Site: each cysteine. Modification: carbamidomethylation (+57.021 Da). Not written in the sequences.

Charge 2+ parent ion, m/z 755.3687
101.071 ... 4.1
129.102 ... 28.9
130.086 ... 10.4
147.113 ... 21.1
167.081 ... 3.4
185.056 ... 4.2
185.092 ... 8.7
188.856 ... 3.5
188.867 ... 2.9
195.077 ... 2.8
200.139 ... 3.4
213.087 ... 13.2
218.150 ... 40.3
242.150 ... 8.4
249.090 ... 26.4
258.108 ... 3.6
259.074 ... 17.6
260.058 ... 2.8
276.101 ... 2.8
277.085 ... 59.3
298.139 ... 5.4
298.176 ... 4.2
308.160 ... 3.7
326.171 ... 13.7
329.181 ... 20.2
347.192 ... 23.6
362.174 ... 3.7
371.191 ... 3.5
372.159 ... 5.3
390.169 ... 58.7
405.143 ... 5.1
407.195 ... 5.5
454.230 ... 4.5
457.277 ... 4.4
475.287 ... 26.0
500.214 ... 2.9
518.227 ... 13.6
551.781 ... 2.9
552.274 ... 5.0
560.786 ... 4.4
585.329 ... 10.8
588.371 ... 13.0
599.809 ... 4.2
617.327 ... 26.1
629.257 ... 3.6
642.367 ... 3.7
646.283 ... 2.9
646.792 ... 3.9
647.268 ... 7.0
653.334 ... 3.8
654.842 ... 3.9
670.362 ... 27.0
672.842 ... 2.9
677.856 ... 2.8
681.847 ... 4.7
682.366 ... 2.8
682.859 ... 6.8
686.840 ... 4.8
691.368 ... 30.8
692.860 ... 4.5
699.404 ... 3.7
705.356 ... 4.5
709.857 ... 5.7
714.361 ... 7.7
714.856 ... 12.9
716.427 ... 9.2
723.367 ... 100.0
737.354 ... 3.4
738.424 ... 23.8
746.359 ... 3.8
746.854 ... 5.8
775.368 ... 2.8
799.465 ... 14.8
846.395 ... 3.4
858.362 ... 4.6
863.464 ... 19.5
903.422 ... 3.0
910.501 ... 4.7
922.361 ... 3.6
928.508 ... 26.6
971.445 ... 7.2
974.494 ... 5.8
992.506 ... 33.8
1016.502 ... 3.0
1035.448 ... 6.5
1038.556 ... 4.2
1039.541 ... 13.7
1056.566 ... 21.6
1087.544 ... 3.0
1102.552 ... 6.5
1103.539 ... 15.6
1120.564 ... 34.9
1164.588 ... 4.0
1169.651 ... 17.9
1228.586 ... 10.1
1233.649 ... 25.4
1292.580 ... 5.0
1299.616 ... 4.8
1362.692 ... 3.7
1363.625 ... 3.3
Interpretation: M(+15.99)ELQEM(+15.99)QLKEAK
Confidence: weak
Also possible: M(+15.99)EIQEM(+15.99)QLKEAK - weak
Mass alone cannot separate the I and L versions.
Neutral mass: 1508.723 Da
Peaks accounted for (best match): 147.113 -> y1 +K | 218.150 -> y2 +A | 347.192 -> y3 +E | 475.287 -> y4 +K | 588.371 -> y5 +L | 716.427 -> y6 +Q | 863.464 -> y7 +M(+15.99) | 992.506 -> y8 +E | 1120.564 -> y9 +Q | 560.786 -> y9^2 | 1233.649 -> y10 +L | 617.327 -> y10^2 | 1362.692 -> y11 +E | 681.847 -> y11^2 | 277.085 -> b2 +M(+15.99)E | 390.169 -> b3 +L | 518.227 -> b4 +Q | 647.268 -> b5 +E | 922.361 -> b7 +M(+15.99)Q | 1035.448 -> b8 +L | 1292.580 -> b10 +KE | 646.792 -> b10^2 | 1363.625 -> b11 +A | 129.102 -> y1-H2O | 130.086 -> y1-NH3 | 200.139 -> y2-H2O | 329.181 -> y3-H2O | 457.277 -> y4-H2O | 699.404 -> y6-NH3 | 799.465 -> y7-CH4SO | 928.508 -> y8-CH4SO | 974.494 -> y8-H2O | 1056.566 -> y9-CH4SO | 1102.552 -> y9-H2O | 1103.539 -> y9-NH3 | 551.781 -> y9-H2O^2 | 552.274 -> y9-NH3^2 | 1169.651 -> y10-CH4SO | 585.329 -> y10-CH4SO^2 | 672.842 -> y11-H2O^2 | 213.087 -> b2-CH4SO | 259.074 -> b2-H2O | 326.171 -> b3-CH4SO | 372.159 -> b3-H2O | 454.230 -> b4-CH4SO | 500.214 -> b4-H2O | 629.257 -> b5-H2O | 858.362 -> b7-CH4SO | 971.445 -> b8-CH4SO | 1228.586 -> b10-CH4SO | 1299.616 -> b11-CH4SO | 249.090 -> a2 | 362.174 -> a3 | 723.367 -> precursor-CH4SO^2 | 746.359 -> precursor-H2O^2 | 746.854 -> precursor-NH3^2 | 242.150 -> int(LQ) | 258.108 -> int(QE) | 276.101 -> int(M(+15.99)Q) | 371.191 -> int(ELQ) | 405.143 -> int(QEM(+15.99)) | 101.071 -> immonium Q

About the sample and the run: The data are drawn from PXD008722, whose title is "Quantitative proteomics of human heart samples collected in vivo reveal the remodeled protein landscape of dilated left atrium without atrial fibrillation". Taxonomy: Homo sapiens. Digestion was done with trypsin. MS instrument: Q Exactive | fragmentation: HCD.